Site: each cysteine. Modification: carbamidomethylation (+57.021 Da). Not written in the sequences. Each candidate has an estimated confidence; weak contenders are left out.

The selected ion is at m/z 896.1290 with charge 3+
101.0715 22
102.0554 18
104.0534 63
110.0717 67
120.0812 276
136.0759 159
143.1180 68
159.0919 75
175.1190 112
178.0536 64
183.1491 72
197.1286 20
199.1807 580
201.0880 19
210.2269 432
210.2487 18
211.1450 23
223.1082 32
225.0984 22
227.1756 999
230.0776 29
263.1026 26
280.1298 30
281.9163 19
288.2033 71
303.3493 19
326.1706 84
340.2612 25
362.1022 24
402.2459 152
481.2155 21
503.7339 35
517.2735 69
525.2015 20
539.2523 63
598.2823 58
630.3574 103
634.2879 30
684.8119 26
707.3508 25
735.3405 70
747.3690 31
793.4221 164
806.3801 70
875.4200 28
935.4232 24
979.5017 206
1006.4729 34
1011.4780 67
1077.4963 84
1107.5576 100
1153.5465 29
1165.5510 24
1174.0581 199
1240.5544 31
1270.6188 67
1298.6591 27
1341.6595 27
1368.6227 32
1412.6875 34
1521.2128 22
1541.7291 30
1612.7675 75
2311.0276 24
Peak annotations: 175.1190 -> y1 | 288.2033 -> y2 | 402.2459 -> y3 | 517.2735 -> y4 | 630.3574 -> y5 | 793.4221 -> y6 | 979.5017 -> y7 | 1107.5576 -> y8 | 1270.6188 -> y9 | 1341.6595 -> y10 | 1412.6875 -> y11 | 1541.7291 -> y12 | 1612.7675 -> y13 | 875.4200 -> y14++ | 1011.4780 -> y17++ | 1174.0581 -> y20++ | 227.1756 -> b2 | 340.2612 -> b3 | 1165.5510 -> y20-NH3++ | 199.1807 -> a2 | 183.1491 -> int(IP-CO) | 201.0880 -> int(AE) | 211.1450 -> int(IP) | 230.0776 -> int(DN) | 326.1706 -> int(PLD) | 598.2823 -> int(PLDGSQ) | 101.0715 -> imm(Q) | 102.0554 -> imm(E) | 110.0717 -> imm(H) | 136.0759 -> imm(Y) | 159.0919 -> imm(W)
First choice: ILIPLDGSQHAEAAYQWYLDNIR
Reliability: near certain, 99%
Monoisotopic mass: 2685.3551 Da | Precursor neutral mass: 2685.365 Da | Stretches of unproven order: P4-D6, G7-Q9

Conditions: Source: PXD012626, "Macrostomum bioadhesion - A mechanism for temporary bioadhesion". Source organism: Macrostomum lignano. Sample details: strain: DV1; material: tail tissue; extract: deglycosylated. The protein sample was treated with trypsin for digestion. Fragmentation was carried out by HCD, with Q Exactive as the instrument.